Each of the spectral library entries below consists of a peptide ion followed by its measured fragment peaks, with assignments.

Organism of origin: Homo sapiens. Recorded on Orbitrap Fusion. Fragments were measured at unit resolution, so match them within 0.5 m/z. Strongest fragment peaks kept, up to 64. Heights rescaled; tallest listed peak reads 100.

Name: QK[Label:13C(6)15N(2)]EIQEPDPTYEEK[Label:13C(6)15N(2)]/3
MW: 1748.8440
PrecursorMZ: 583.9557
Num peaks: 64
147.09 14
155.13 20 y1
171.17 13
181.08 16
185.19 100
186.18 27
199.14 17
201.18 16
209.14 20
213.09 63
223.14 17
230.21 26
241.15 16
242.17 15
247.17 15 b2-H2O
248.16 46 b2-NH3
252.22 23
265.19 16 b2
266.18 18 y2-H2O
284.16 20 y2
295.83 18
330.15 17
331.12 13
348.25 13
349.29 94
350.23 28
359.22 45
376.25 13 b3-H2O
377.23 39 b3-NH3
387.66 27
394.24 19 b3
395.22 15
413.22 14 y3
462.27 24
487.29 15
488.29 30
489.31 16
490.26 26 b4-NH3
491.24 20
505.27 19
549.29 44
574.52 14
576.22 35 y4
578.82 27
617.35 13 b5-H2O
618.38 17 b5-NH3
620.35 16
677.32 24 y5
678.29 52
715.34 12
744.39 16
774.44 96 y6
775.43 43 y6 13C
791.42 39
792.41 14
889.41 17 y7
902.40 12
920.50 28
921.52 16
953.41 13
954.43 42
955.43 24
986.44 28 y8
987.47 15 y8 13C
Probability: 99%

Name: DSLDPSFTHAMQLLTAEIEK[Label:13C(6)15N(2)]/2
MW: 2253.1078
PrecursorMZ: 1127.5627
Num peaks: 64
185.09 9 b2-H2O
201.07 9
203.06 15 b2
266.17 32 y2-H2O
284.11 22 y2
298.14 16 b3-H2O
314.14 10
316.07 12 b3
331.14 10
332.10 13
397.22 28 y3
415.16 17
431.17 18 b4
433.17 9
526.26 20 y4
570.24 9
597.26 22 y5 or b6-H2O
641.30 22
696.63 10 y12^2
698.39 25 y6
699.39 10 y6 13C
714.45 9
722.46 14 b13^2
772.29 12
811.48 17 y7
812.52 9 y7 13C
820.61 13 y14^2 or b15-H2O^2
829.50 9 b15^2
864.42 12
900.43 14
901.38 9
903.64 14
912.71 100 y16^2
913.50 33
924.52 12 y8
970.00 10 y17^2
996.34 10
1000.31 10 b9
1001.45 10
1013.37 17
1014.37 10
1052.54 11 y9
1071.38 17 b10
1118.96 13
1183.62 27 y10
1184.59 17 y10 13C
1202.48 10 b11
1209.54 9
1210.61 9
1254.61 25 y11
1255.59 23 y11 13C
1330.51 13 b12
1331.47 10 b12 13C
1391.66 24 y12
1392.64 23 y12 13C
1427.63 9
1428.55 12
1443.54 12 b13
1444.51 9 b13 13C
1492.66 13 y13
1493.71 18
1556.41 9
1557.64 12
1858.80 9
Probability: 99%

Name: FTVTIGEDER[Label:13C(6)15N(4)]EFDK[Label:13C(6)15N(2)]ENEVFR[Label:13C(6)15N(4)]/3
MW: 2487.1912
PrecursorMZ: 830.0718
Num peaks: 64
159.05 7
173.10 10
176.06 23
185.11 17 y1
187.09 10
201.12 10
221.09 25 a2
231.07 24 b2-H2O
233.08 11
234.10 9
249.06 22 b2
262.11 7
284.13 9
319.11 6
330.15 11 b3-H2O
333.10 7
431.17 17 y3
432.12 8
674.33 10 y5
748.69 8
749.35 8 y11^2
766.36 38 b13-H2O^2
767.30 7
795.33 7
804.47 12 y12-H2O^2
805.45 8
813.57 42 y12^2
814.38 7
870.69 13 y13^2
935.71 8 y14^2
937.52 7
939.46 23 y7
940.42 16 y7 13C
941.53 6
946.29 17
947.04 17
955.09 7 y15-H2O^2
964.07 87 y15^2
965.04 36
966.22 8
967.34 7
988.34 7
1011.57 9 y16-H2O^2
1020.63 54 y16^2
1021.57 21
1039.63 6
1048.69 8
1062.19 10 y17-H2O^2
1071.20 100 y17^2
1072.08 37
1095.50 8
1111.70 8 y18-H2O^2
1112.65 11
1113.70 8
1120.64 69 y18^2
1121.57 21
1141.58 10
1142.52 10
1170.84 14 y19^2
1171.59 22
1172.39 9
1202.50 9
1397.34 7
1398.49 10
Probability: 99%

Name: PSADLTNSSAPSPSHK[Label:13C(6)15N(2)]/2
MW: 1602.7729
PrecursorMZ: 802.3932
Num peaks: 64
137.16 15 y1-H2O
156.98 24 a2
167.02 18 b2-H2O
185.10 36 b2
238.12 34 b3-H2O
256.09 18 b3
274.16 28 y2-H2O
292.20 26 y2
353.16 15 b4-H2O
371.12 100 b4
372.10 27 b4 13C
456.21 32 a5
458.19 21 y4-H2O
476.24 64 y4
477.21 15 y4 13C
484.20 17 b5
556.29 18
567.18 14 b6-H2O
643.24 15 y6-NH3
657.37 18
660.35 97 y6
661.29 29 y6 13C
682.22 16 b7-NH3
721.70 15
726.43 27
731.40 38 y7
732.28 15 y7 13C
735.54 14
738.35 13
739.37 14
745.19 25
748.66 54
749.32 21
751.36 20
753.16 19
754.25 35 y15^2
757.71 57
758.69 29
761.67 27
763.51 16
766.85 16
767.99 22
770.56 23
777.61 13
785.41 21
793.60 28 parent-H2O^2
794.44 23
818.33 41 y8
819.33 22 y8 13C
863.32 15
905.41 49 y9
906.35 22 y9 13C
1002.39 14 y10-NH3
1019.47 57 y10
1020.45 27 y10 13C
1103.49 13 y11-NH3
1120.42 77 y11
1121.41 50 y11 13C
1122.43 16
1233.56 29 y12
1234.56 16 y12 13C
1348.58 18 y13
1419.58 13 y14
1506.57 15 y15
Probability: 99%